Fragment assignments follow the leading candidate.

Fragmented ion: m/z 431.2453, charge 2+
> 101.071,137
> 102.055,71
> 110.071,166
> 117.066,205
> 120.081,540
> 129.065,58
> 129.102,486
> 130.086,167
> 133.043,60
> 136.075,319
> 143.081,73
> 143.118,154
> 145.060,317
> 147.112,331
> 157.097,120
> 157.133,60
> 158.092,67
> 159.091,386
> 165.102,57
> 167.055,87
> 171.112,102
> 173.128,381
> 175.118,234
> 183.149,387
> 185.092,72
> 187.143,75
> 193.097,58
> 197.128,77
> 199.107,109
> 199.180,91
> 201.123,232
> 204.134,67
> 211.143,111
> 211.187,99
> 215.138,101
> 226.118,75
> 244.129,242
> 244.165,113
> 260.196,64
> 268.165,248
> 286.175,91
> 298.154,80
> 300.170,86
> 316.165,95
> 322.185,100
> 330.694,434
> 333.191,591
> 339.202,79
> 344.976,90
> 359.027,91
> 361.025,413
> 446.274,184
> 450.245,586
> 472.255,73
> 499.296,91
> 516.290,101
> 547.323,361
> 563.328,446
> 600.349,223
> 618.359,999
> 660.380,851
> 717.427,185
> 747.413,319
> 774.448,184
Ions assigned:
- 117.07: a2
- 129.10: y1-H2O
- 130.09: y1-NH3
- 145.06: b2
- 147.11: y1
- 159.09: W immonium
- 226.12: b3-H2O
- 244.13: b3
- 268.17: int(ATL-H2O)
- 286.18: int(ATL)
- 316.17: y2-NH3
- 333.19: y2
- 446.27: y3
- 472.26: int(ATLW)
- 547.32: y4
- 600.35: y5-H2O
- 618.36: y5
- 717.43: y6
- 774.45: y7
Assignment: SGVATLWK (99%)
PTMs: none; Molecular formula: C40H64N10O11; Calculated mass: 860.4756 Da; Error: +0.5 ppm; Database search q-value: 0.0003; Protein: Uncharacterized protein LOC116290593 (LOC116290593, A0A6P8HET6); Residues: 1229-1236

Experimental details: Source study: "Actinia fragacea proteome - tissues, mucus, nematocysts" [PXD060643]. Sample species: Actinia fragacea. Recorded for this sample: material: nematocysts; extract: SDT buffer protein extract, trypsin digest. Proteolysis: trypsin. Spectrometer: Q Exactive HF.